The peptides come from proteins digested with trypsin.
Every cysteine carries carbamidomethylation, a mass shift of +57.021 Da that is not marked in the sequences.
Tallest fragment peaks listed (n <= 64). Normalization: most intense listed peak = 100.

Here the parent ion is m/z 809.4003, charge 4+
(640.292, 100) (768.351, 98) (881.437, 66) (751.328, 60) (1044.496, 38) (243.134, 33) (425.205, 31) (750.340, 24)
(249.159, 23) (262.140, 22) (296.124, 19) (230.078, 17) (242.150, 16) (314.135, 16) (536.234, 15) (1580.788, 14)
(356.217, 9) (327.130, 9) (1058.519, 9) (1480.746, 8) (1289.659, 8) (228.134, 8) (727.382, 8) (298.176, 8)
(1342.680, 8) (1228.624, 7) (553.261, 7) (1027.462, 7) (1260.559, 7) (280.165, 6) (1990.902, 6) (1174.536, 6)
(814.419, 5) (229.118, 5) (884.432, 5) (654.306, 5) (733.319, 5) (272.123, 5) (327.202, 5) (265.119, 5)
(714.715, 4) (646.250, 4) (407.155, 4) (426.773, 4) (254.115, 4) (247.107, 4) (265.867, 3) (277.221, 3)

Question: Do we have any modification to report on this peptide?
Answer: Modifications to report: none.

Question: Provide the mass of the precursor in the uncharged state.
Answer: 3233.572 Da, found by subtracting 1.00728 from the m/z and multiplying the difference by 4.

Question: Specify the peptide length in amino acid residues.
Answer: It has 28 residues.

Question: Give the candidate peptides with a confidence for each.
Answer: IELAYHSLMGLNHTPLSPSEYIQSQYDK - secure, 99%

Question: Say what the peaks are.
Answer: internal-LN at 228.134, internal-IQ at 242.150, b2 at 243.134, internal-SPS-H2O at 254.115, y2 at 262.140, internal-SPS at 272.123, internal-PLS-H2O at 280.165, internal-PSE-H2O at 296.124, internal-PLS at 298.176, internal-PSE at 314.135, b3 at 356.217, internal-QYD at 407.155, y3 at 425.205, y4-NH3 at 536.234, y4 at 553.261, y5 at 640.292, b6 at 727.382, y6-H2O at 750.340, y6-NH3 at 751.328, y6 at 768.351, b7 at 814.419, y7 at 881.437, y8-NH3 at 1027.462, y8 at 1044.496, b9 at 1058.519, b11 at 1228.624, y10 at 1260.559, b12 at 1342.680, b14 at 1580.788

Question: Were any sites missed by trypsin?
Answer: There are none.

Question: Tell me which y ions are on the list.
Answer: y2, y3, y4, y5, y6, y7, y8 and y10.

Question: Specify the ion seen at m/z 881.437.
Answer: For m/z 881.437, the assignment is y7: the last 7 residues (IQSQYDK), charge 1+.